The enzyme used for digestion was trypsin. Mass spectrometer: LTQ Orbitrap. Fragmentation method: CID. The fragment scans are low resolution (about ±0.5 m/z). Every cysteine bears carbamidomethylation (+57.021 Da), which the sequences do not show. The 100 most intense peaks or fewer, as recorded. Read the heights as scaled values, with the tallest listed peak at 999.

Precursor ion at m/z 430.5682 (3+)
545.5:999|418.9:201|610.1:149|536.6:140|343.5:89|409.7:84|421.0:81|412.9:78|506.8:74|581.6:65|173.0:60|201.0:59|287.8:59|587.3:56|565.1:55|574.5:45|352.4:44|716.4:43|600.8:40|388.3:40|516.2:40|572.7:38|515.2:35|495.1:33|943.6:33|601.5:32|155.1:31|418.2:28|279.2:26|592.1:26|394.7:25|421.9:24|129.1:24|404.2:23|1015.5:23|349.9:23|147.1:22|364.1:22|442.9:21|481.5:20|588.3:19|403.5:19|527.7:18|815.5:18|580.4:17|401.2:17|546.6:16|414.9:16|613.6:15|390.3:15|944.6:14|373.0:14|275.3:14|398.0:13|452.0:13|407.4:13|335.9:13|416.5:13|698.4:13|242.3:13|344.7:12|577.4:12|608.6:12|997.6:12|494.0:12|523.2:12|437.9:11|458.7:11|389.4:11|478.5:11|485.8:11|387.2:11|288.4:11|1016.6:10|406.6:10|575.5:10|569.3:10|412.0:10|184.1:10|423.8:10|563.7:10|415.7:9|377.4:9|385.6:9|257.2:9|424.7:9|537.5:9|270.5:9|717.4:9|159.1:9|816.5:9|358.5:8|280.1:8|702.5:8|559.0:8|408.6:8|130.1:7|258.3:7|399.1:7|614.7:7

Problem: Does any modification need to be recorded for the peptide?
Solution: The answer is no.

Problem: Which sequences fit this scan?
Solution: AETREEWIKK
How sure: 99%
Also possible: none found

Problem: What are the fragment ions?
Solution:
  147.1 y1
  201.0 b2
  287.8 y4(2+)
  343.5 y5-H2O(2+)
  352.4 y5(2+)
  388.3 y3
  389.4 y3 iso1
  536.6 y8-H2O(2+) or y8-NH3(2+)
  545.5 y8(2+)
  574.5 y4
  575.5 y4 iso1
  587.3 b5
  588.3 b5 iso1
  600.8 y9-H2O(2+)
  610.1 y9(2+)
  716.4 b6
  717.4 b6 iso1
  1015.5 b8
  1016.6 b8 iso1